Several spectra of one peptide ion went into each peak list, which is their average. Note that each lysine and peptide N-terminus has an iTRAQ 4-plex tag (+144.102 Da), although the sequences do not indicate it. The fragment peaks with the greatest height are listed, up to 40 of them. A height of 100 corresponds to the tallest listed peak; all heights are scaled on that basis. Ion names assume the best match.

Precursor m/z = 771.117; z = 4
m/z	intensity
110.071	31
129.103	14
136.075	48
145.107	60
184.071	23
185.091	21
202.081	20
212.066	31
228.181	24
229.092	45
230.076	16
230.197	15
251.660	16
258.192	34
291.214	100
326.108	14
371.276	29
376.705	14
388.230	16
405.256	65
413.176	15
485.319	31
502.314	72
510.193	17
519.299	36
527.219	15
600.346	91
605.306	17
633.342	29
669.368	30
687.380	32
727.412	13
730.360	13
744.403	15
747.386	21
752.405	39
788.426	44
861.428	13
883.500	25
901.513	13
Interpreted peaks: y1 (291.21); y2 (405.26); y3 (519.30); y4 (633.34); y5 (747.39); y6 (861.43); b1 (258.19); b2 (371.28); b3 (485.32); b4 (600.35); b5 (687.38); b6 (788.43); b7 (901.51); y2-NH3 (388.23); y5-NH3 (730.36); b5-H2O (669.37); b7-H2O (883.50); a1 (230.20); SN-H2O internal (184.07); PS internal (185.09); SN internal (202.08); NN internal (229.09); ND internal (230.08); PSNN internal (413.18); PSNNN internal (527.22); imm. Y (136.08); cleaved tag (145.11)
Peptide: IINDSTLPSNNNYNNSSNNNNNNNK
Reliability: high, 99%
Next best: none
Modified residues: only the fixed ones
Elemental formula: C118[13C]6H197N41[15N]2O49
Theoretical neutral mass: 3080.4387 Da
Bonds covered: 13 of 24
Order not fixed by the main ion series: P8-N19

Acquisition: Organism: Plasmodium falciparum. The method of fragmentation was HCD.